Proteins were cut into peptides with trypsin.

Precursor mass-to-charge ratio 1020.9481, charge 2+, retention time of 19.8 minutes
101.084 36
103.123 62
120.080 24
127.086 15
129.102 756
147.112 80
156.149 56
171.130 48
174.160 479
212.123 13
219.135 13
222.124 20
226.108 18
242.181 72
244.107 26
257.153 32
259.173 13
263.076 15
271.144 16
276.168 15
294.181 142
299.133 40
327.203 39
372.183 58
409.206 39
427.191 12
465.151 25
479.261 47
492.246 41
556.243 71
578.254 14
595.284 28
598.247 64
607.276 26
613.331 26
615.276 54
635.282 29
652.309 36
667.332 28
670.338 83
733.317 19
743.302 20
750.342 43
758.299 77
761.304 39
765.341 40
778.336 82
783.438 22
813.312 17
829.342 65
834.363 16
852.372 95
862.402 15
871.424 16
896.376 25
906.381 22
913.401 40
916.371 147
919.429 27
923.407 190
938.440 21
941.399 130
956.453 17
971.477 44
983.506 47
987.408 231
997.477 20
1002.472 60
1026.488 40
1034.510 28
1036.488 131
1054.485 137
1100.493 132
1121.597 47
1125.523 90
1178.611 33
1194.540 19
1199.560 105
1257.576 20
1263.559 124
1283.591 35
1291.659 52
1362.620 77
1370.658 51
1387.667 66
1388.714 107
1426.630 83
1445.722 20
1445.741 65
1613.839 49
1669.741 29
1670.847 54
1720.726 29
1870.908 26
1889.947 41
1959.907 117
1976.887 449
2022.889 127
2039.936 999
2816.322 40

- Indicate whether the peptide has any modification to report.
  Yep: oxidation on M14.

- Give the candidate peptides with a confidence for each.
  KQDNEYYIASASDM[Oxidation]DFK (very strong)

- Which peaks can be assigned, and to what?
  147.11 -> y1 | 294.18 -> y2 | 409.21 -> y3 | 556.24 -> y4 | 758.30 -> y6 | 829.34 -> y7 | 916.37 -> y8 | 987.41 -> y9 | 1100.49 -> y10 | 1263.56 -> y11 | 1426.63 -> y12 | 372.18 -> b3 | 615.28 -> b5 | 778.34 -> b6 | 941.40 -> b7 | 1054.49 -> b8 | 1125.52 -> b9 | 1283.59 -> b11 | 129.10 -> y1-18 | 276.17 -> y2-18 | 492.25 -> y4-64 | 607.28 -> y5-64 | 765.34 -> y7-64 | 852.37 -> y8-64 | 923.41 -> y9-64 | 1036.49 -> y10-64 | 1199.56 -> y11-64 | 1362.62 -> y12-64 | 1720.73 -> y15-64 | 598.25 -> b5-17 | 761.30 -> b6-17 | 1194.54 -> b10-18 | 750.34 -> a6 | 913.40 -> a7 | 1026.49 -> a8 | 120.08 -> imm(F)

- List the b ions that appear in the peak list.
  b3, b5, b6, b7, b8, b9 and b11.

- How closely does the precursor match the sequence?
  Using the theoretical m/z of 1020.9464, one obtains an error of +1.7 ppm.